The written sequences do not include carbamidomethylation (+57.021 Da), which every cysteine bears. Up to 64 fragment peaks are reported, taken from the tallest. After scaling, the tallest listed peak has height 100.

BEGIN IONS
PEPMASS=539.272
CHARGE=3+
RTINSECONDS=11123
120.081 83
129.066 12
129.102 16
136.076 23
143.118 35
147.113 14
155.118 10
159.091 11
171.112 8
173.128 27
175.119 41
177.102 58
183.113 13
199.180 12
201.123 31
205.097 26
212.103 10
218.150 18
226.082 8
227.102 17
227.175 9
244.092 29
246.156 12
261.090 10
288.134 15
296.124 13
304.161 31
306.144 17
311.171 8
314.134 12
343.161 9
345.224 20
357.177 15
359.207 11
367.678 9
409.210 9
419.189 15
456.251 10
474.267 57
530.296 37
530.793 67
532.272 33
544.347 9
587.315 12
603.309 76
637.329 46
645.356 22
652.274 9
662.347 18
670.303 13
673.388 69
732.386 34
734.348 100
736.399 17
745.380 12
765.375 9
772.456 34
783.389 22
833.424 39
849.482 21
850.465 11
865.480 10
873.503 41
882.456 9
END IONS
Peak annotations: 175.119 = y1 +R | 246.156 = y2 +A | 345.224 = y3 +V | 474.267 = y4 +E | 603.309 = y5 +E | 734.348 = y6 +M | 367.678 = y6(2+) | 833.424 = y7 +V | 244.092 = b2 +EN | 357.177 = b3 +L | 670.303 = b6 +PES | 783.389 = b7 +L | 882.456 = b8 +V | 456.251 = y4-H2O | 226.082 = b2-H2O | 765.375 = b7-H2O | 296.124 = internal PES-H2O | 314.134 = internal PES
Suggested sequence: ENLPESLVMEEVAR, 99%
Intensity explained: 32%
Bonds covered: 10 of 13
Residues whose order the peaks leave open: E1-N2, P4-S6

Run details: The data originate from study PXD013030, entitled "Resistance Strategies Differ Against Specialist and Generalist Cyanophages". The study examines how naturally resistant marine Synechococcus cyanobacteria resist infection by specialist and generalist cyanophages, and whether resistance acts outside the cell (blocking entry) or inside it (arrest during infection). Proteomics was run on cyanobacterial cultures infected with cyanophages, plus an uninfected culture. The sample: organism: Synechococcus; treatment: uninfected. Protein cleavage by trypsin. Setup: Q Exactive, HCD.